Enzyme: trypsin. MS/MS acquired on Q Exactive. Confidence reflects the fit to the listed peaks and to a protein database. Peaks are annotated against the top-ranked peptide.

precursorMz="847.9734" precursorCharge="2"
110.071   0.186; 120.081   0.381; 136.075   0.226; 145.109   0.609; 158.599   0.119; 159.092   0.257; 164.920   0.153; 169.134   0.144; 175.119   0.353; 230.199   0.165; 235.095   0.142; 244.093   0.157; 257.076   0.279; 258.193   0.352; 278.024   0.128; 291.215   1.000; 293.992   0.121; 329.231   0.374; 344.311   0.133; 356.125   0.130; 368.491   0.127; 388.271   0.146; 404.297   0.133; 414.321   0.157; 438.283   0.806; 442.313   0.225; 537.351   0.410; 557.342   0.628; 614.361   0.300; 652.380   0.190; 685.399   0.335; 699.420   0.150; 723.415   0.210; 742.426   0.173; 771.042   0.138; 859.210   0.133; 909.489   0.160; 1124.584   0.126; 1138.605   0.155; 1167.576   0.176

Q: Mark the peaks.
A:
mz,ion
120.081,immonium F
145.109,tag ion
159.092,immonium W
230.199,a1
244.093,DGA internal
258.193,b1
291.215,y1
329.231,b2
414.321,a3
438.283,y2
442.313,b3
537.351,y3
557.342,b4
614.361,b5
652.380,y4
685.399,b6
723.415,y5
909.489,y6
1138.605,y9

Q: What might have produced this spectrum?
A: (+144.10)-LALDGATWADVFK(+144.10)
Posterior probability: 99%
Not ruled out: none found

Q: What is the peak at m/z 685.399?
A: At m/z 685.399: b6, corresponding to the first 6 residues (LALDGA), charge 1+.

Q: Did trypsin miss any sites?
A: None.

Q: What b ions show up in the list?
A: b1, b2, b3, b4, b5 and b6.

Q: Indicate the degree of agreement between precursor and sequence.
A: Error +2.3 ppm vs. calculated m/z 847.9714.